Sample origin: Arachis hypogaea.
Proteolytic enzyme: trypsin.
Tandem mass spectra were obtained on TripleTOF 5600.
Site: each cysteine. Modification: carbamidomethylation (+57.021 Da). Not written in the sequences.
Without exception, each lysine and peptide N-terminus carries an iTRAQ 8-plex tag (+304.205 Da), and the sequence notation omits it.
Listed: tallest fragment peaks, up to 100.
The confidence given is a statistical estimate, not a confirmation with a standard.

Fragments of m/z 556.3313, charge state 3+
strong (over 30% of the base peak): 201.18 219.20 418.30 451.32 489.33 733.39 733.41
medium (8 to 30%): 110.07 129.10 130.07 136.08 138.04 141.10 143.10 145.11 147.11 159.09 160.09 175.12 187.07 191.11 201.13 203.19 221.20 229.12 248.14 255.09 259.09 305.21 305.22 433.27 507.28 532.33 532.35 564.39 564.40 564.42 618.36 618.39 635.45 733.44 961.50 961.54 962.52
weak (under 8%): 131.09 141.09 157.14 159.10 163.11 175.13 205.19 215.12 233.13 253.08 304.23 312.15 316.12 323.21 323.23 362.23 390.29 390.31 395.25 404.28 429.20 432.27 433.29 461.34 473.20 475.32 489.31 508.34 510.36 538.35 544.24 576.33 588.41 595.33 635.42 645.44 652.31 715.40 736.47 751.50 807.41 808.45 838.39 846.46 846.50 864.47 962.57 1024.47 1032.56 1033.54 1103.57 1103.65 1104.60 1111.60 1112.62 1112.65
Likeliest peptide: LAEDIDAAIK (very strong)
Molecular formula: C60[13C]14H127N17[15N]2O23
Precursor mass error: -2.5 ppm
Explained intensity: 28%
Cleavages seen: 8 of 9
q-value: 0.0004
Neutral mass: 1665.972 Da
Peak assignments: 451.32: y1, 564.40: y2, 418.30: b1, 489.33: b2, 733.41: b4, 846.50: b5, 961.50: b6, 1032.56: b7, 1103.57: b8, 715.40: b4-H2O, 390.29: a1, 461.34: a2, 305.21: tag ion